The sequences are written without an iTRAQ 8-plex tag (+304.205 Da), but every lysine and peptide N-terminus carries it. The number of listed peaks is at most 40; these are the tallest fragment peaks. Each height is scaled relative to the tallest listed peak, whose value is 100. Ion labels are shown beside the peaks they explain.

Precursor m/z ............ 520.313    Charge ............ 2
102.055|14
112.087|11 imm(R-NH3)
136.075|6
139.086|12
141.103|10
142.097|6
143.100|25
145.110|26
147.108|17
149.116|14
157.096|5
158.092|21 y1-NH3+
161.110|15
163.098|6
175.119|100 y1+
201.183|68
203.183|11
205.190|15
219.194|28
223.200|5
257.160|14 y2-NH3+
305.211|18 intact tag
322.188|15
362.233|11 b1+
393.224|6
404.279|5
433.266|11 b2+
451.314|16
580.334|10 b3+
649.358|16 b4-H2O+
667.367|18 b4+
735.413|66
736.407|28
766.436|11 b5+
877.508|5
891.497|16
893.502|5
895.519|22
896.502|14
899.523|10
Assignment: GAFSVVR
Certainty: secure, 99%
Modified residues: only the fixed ones; Formula: C40[13C]7H78N13[15N]O12; Matched intensity: 33%; Bonds covered: 6 of 6; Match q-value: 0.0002; Observed mass: 1038.611 Da; Order not fixed by the main ion series: none

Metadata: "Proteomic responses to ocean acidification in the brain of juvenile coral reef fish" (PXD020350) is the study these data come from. Sample species: Acanthochromis polyacanthus. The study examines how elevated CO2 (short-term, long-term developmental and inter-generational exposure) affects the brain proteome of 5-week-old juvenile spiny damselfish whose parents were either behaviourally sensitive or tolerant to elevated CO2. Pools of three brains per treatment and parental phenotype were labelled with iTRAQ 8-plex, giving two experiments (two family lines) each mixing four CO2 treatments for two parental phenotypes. Recorded for this sample: material: whole brain; time: juvenile, 5 weeks old; extract: protein, tryptic peptides, SCX fractionated; mixed channels: control and elevated CO2 (short-term, long-term, inter-generational) for sensitive and tolerant parental phenotypes. Protein digestion was performed with trypsin. Instrument | Q Exactive HF.